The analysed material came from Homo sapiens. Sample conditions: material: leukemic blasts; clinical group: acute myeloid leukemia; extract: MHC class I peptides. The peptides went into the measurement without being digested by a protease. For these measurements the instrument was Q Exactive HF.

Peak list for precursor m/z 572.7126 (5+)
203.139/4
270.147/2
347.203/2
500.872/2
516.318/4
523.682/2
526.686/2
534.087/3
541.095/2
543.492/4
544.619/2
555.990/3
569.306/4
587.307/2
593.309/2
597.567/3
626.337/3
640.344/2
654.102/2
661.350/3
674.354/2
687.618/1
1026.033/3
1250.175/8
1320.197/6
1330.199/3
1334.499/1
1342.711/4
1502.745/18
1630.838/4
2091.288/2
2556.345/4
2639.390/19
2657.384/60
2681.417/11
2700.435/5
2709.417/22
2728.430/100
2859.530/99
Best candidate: RSHRRDQKWHDKQYKKAHLGTAL (confidence 90%)
Modified residues: none
Bonds covered: 8 of 22
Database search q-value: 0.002
Source protein: Small ribosomal subunit protein uS12 (RPS23, P62266)
Protein's organism: Homo sapiens
Observed mass: 2858.527 Da
Labelled peaks:
203.139/4 y2+
270.147/2 b6+++
347.203/2 b5++
500.872/2 unknown
516.318/4 unknown
523.682/2 unknown
526.686/2 unknown
534.087/3 unknown
541.095/2 unknown
543.492/4 unknown
544.619/2 unknown
555.990/3 unknown
569.306/4 precursor-NH3^5
587.307/2 unknown
593.309/2 unknown
597.567/3 unknown
626.337/3 unknown
640.344/2 unknown
654.102/2 unknown
661.350/3 unknown
674.354/2 unknown
687.618/1 unknown
1026.033/3 unknown
1250.175/8 b19++
1320.197/6 b21-H2O++
1330.199/3 unknown
1334.499/1 unknown
1342.711/4 unknown
1502.745/18 b11+
1630.838/4 b12+
2091.288/2 unknown
2556.345/4 b20+
2639.390/19 b21-H2O+
2657.384/60 b21+
2681.417/11 unknown
2700.435/5 a22+
2709.417/22 unknown
2728.430/100 b22+
2859.530/99 precursor+